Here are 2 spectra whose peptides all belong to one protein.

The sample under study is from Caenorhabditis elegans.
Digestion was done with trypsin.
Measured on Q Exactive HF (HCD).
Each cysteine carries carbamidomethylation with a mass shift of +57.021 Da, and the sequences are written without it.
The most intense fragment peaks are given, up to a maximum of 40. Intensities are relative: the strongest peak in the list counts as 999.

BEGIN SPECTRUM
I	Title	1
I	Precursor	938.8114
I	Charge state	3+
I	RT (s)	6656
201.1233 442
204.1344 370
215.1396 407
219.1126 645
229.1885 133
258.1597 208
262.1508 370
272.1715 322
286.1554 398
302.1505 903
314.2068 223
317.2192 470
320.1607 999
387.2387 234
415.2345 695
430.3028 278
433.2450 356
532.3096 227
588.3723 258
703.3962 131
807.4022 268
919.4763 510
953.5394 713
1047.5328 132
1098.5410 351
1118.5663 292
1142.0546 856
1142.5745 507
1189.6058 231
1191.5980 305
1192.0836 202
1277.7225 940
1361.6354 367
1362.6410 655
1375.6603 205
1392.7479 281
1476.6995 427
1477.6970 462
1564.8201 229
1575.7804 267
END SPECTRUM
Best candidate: AFTLVSPSEGHIVTGEAAQTDDSAILGK
Estimated confidence: near certain
Interpreted peaks: int. VT at 201.1233; y2 at 204.1344; int. TL at 215.1396; b2 at 219.1126; b3-H2O at 302.1505; int. TLV at 314.2068; y3 at 317.2192; b3 at 320.1607; b4-H2O at 415.2345; y4 at 430.3028; b4 at 433.2450; b5 at 532.3096; y6 at 588.3723; y7 at 703.3962; y9 at 919.4763; y10 at 1047.5328; y22^2 at 1098.5410; y11 at 1118.5663; y23^2 at 1142.0546; y12 at 1189.6058; y24^2 at 1191.5980; y14 at 1375.6603; y15 at 1476.6995; y15 M+1 at 1477.6970; y16 at 1575.7804

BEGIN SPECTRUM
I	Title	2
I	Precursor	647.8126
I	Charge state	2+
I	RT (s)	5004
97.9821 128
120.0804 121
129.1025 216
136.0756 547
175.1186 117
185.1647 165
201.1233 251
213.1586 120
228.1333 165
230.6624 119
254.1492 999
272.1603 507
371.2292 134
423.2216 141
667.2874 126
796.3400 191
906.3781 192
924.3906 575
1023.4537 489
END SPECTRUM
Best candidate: ASLVQEDEFEK
Estimated confidence: near certain
Interpreted peaks: imm F at 120.0804; y1-H2O at 129.1025; int. LV-CO at 185.1647; int. SL at 201.1233; int. LV at 213.1586; int. VQ at 228.1333; b3-H2O at 254.1492; b3 at 272.1603; b4 at 371.2292; y3 at 423.2216; y5 at 667.2874; y6 at 796.3400; y7-H2O at 906.3781; y7 at 924.3906; y8 at 1023.4537

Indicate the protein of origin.
Arrestin C-terminal-like domain-containing protein (arrd-25, Q17624).

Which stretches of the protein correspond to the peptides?
ASLVQEDEFEK (127-137), AFTLVSPSEGHIVTGEAAQTDDSAILGK (146-173).

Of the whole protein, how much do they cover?
covered=39; length=584 residues; coverage=7%